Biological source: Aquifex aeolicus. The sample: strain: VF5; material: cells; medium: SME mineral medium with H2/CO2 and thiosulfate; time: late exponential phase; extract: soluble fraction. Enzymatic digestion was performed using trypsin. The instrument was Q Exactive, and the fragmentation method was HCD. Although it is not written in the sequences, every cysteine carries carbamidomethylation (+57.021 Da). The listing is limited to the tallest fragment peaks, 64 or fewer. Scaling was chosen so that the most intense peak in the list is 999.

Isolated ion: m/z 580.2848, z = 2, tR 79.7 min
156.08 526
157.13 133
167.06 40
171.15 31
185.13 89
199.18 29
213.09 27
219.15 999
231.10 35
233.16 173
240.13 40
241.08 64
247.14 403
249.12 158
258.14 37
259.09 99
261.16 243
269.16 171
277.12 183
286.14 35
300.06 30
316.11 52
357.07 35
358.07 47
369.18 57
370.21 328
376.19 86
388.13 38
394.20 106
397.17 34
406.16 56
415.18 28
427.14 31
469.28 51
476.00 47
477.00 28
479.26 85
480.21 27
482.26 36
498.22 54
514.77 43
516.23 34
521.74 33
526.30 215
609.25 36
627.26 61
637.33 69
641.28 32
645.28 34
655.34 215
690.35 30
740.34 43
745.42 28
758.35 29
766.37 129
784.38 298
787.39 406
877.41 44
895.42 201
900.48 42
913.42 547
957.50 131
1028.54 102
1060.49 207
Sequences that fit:
#1 VFEEEGVTLH (confident, 99%)
PTMs: none
Molecular formula: C52H78N12O18
Explained intensity: 68%
Backbone bonds with an ion: 9 of 9
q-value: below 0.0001
Protein match: Heterodisulfide reductase subunit C (hdrC, O66717)
Observed mass: 1158.555 Da
Order not fixed by the main ion series: none
Ion assignments:
mz,ion
156.08,y1+
219.15,a2+
231.10,internal EE-CO
240.13,internal GVT-H2O
241.08,internal EE-H2O
247.14,b2+
249.12,internal FE-CO
258.14,internal GVT
259.09,internal EE
269.16,y2+
277.12,internal FE
286.14,internal EGV
316.11,internal EEG
370.21,y3+
376.19,b3+
388.13,internal EEE
406.16,internal FEE
415.18,internal EEGV
469.28,y4+
521.74,y9-H2O++
526.30,y5+
637.33,y6-H2O+
655.34,y6+
766.37,y7-H2O+
784.38,y7+
895.42,y8-H2O+
913.42,y8+
1060.49,y9+